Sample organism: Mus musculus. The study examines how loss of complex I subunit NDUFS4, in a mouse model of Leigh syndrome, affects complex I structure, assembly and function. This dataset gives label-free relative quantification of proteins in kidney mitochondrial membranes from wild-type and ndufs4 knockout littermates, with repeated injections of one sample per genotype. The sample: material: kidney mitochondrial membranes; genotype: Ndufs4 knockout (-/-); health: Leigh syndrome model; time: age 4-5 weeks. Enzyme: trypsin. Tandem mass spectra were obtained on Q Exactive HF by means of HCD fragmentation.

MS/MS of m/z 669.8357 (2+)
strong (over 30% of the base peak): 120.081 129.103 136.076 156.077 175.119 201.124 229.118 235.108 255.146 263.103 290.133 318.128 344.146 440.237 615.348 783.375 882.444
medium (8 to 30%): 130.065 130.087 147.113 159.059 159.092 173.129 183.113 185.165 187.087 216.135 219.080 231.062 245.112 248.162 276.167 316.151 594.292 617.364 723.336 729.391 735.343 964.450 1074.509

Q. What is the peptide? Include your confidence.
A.
1. DDLLVDLDHQR 0.99

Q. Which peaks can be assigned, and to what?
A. y1 = 175.12, b2 = 231.06, a3 = 316.15, b3 = 344.15, y3 = 440.24, y6 = 783.38, y7 = 882.44

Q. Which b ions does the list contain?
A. b2 and b3.

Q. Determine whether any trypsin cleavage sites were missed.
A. No site was missed.